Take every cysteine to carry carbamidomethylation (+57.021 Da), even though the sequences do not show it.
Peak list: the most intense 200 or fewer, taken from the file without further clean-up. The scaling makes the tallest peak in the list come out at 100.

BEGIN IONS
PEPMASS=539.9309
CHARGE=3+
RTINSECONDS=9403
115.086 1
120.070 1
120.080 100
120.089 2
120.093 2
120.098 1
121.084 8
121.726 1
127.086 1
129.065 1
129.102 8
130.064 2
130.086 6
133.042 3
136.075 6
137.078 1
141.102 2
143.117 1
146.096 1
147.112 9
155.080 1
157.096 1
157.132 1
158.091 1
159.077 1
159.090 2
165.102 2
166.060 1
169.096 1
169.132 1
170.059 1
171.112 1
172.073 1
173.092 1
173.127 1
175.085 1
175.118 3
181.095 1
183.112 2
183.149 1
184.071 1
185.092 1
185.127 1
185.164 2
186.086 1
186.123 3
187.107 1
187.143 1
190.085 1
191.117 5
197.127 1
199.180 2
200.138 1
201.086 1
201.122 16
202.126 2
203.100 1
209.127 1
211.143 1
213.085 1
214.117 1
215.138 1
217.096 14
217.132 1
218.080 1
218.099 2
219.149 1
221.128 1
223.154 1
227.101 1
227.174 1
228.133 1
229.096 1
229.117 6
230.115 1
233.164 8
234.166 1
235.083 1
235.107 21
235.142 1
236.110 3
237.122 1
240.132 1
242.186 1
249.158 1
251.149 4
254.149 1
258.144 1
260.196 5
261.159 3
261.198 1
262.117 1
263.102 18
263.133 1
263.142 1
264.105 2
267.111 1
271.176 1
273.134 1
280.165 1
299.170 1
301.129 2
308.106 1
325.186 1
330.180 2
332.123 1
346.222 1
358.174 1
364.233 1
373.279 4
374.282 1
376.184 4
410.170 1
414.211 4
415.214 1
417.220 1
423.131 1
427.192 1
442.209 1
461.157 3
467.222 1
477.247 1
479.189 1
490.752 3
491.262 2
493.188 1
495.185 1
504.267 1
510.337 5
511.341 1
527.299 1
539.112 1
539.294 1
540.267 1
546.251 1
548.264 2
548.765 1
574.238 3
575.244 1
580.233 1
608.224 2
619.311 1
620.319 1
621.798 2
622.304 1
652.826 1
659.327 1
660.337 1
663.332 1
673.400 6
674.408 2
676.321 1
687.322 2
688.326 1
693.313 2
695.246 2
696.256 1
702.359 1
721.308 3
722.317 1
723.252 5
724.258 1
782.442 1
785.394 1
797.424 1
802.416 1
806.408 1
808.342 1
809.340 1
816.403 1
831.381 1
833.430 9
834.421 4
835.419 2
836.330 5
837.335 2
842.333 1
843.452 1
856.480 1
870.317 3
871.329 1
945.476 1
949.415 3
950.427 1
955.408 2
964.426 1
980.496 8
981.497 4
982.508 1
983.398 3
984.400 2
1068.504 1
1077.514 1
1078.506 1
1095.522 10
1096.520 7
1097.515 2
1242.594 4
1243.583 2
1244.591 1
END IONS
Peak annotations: y_1 147.112, y_2 260.196, y_3 373.279, y_3²⁺ 187.143, y_4 510.337, y_5 673.400, y_6 833.430, y_6²⁺ 417.220, y_7 980.496, y_7²⁺ 490.752, y_8 1095.522, y_8²⁺ 548.264, y_9 1242.594, y_9²⁺ 621.798, b_2 263.102, b_3 376.184, y_1-H2O 129.102, y_1-NH3 130.086, y_2-H2O 242.186, y_6-NH3 816.403, y_8-H2O 1077.514, y_8-NH3 1078.506, b_3-H2O 358.174, a_2 235.107, int. LL-CO 199.180, int. DL-CO 201.122, int. HL-CO 223.154, int. LL 227.174, int. DL 229.117, int. LF-CO 233.164, int. HL 251.149, int. LF 261.159, int. YH-CO 273.134, int. YH 301.129, int. FC 308.106, int. HLL 364.233, int. FDF 410.170, int. YHL 414.211, int. DFC 423.131, int. CYH 461.157, int. CYHL 574.238, int. FCYH 608.224, immonium F 120.080, immonium C(cam) 133.042, immonium Y 136.075, immonium Y+i 137.078, int. DL-CO+i 202.126, int. LF-CO+i 234.166, a_2+i 236.110, y_2+i 261.198, b_2+i 264.105, y_3+i 374.282, int. YHL+i 415.214, y_4+i 511.341, y_8²⁺+i 548.765, int. CYHL+i 575.244, y_9²⁺+i 622.304, y_5+i 674.408, y_7+i 981.497, y_7+2i 982.508, y_8+i 1096.520, y_8+2i 1097.515
Peptide: FDLFDFCYHLLK (very strong, 99%)
PTMs: only the fixed ones
Error: +0.7 ppm
Source protein: Cytoplasmic FMR1-interacting protein 2 (Cyfip2, Q5SQX6)
Protein positions: 1173-1184
Organism: Mus musculus
Observed mass: 1616.771 Da

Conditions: Origin (species): Mus musculus. The sample: genotype: wild type. Digestion protease: trypsin. Fragment spectra were generated by HCD and measured on Q Exactive Plus.